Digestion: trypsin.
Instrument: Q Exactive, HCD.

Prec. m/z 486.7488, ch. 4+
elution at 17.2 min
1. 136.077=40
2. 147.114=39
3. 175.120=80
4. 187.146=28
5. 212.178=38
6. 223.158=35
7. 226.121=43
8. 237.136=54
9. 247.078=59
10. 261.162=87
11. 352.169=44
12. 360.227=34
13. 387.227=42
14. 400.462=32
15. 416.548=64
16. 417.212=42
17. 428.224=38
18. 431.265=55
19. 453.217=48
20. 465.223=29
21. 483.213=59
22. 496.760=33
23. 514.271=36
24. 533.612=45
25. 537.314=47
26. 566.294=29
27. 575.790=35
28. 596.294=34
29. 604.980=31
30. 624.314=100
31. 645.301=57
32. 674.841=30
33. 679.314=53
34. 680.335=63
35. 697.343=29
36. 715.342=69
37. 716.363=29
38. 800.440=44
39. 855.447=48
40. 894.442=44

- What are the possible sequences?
  MDVHITPGTHASEHAVNK
Reliability: 99%

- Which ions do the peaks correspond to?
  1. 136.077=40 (?)
2. 147.114=39 (y1)
3. 175.120=80 (?)
4. 187.146=28 (?)
5. 212.178=38 (?)
6. 223.158=35 (?)
7. 226.121=43 (?)
8. 237.136=54 (VH internal)
9. 247.078=59 (b2)
10. 261.162=87 (y2)
11. 352.169=44 (?)
12. 360.227=34 (y3)
13. 387.227=42 (?)
14. 400.462=32 (y15++++)
15. 416.548=64 (y12+++)
16. 417.212=42 (b8-H2O++)
17. 428.224=38 (y8++)
18. 431.265=55 (y4)
19. 453.217=48 (?)
20. 465.223=29 (?)
21. 483.213=59 (b4)
22. 496.760=33 (y9++)
23. 514.271=36 (?)
24. 533.612=45 (y15+++)
25. 537.314=47 (?)
26. 566.294=29 (?)
27. 575.790=35 (y11++)
28. 596.294=34 (b5)
29. 604.980=31 (y17+++)
30. 624.314=100 (y12++)
31. 645.301=57 (?)
32. 674.841=30 (y13++)
33. 679.314=53 (?)
34. 680.335=63 (y6-NH3)
35. 697.343=29 (b6)
36. 715.342=69 (?)
37. 716.363=29 (?)
38. 800.440=44 (?)
39. 855.447=48 (y8)
40. 894.442=44 (?)